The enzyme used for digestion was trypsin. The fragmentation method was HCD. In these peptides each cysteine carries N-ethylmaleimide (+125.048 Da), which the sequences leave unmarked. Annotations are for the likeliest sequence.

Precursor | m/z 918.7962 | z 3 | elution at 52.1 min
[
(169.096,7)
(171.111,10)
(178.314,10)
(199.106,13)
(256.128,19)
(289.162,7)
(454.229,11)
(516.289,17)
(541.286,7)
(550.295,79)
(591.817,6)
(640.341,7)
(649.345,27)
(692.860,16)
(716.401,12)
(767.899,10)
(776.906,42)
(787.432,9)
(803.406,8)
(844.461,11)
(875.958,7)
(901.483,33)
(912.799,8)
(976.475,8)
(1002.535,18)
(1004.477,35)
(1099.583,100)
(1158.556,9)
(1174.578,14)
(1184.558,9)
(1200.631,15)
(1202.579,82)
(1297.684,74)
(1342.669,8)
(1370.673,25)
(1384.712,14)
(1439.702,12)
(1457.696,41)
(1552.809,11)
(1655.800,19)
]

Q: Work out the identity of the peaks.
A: 1099.583 -> y13+; 1202.579 -> b10+; 550.295 -> y13++; 1297.684 -> y15+; 776.906 -> y18++; 1457.696 -> b13+; 1004.477 -> b8+; 901.483 -> y11+; 649.345 -> y15++; 1370.673 -> b12+; 1655.800 -> b15+; 256.128 -> PAS internal; 1002.535 -> y12+; 516.289 -> y6+; 692.860 -> y16++; 1200.631 -> y14+; 1384.712 -> y16+; 1174.578 -> a10+; 199.106 -> PT internal; 716.401 -> y8+; 1439.702 -> b13-H2O+; 454.229 -> PTPAS internal; 844.461 -> y10+; 1552.809 -> y18+; 171.111 -> LG internal; 767.899 -> y18-H2O++; 1184.558 -> b10-H2O+; 803.406 -> b6+; 1342.669 -> a12+; 912.799 -> precursor-H2O+++; 169.096 -> PA internal; 541.286 -> y13-H2O++; 640.341 -> y15-H2O++; 289.162 -> y3+; 875.958 -> y20++; 591.817 -> y14-H2O++

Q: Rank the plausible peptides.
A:
1. RFLEQENSPTPASPTPTGGASLGAVGGR, 99%

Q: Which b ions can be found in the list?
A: b6, b8, b10, b12, b13 and b15.

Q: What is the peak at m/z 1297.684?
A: m/z: 1297.684 | Ion: y15+ | Description: the last 15 residues (PTPTGGASLGAVGGR), charge 1+

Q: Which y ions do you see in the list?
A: y3, y6, y8, y10, y11, y12, y13, y14, y15, y16, y18 and y20.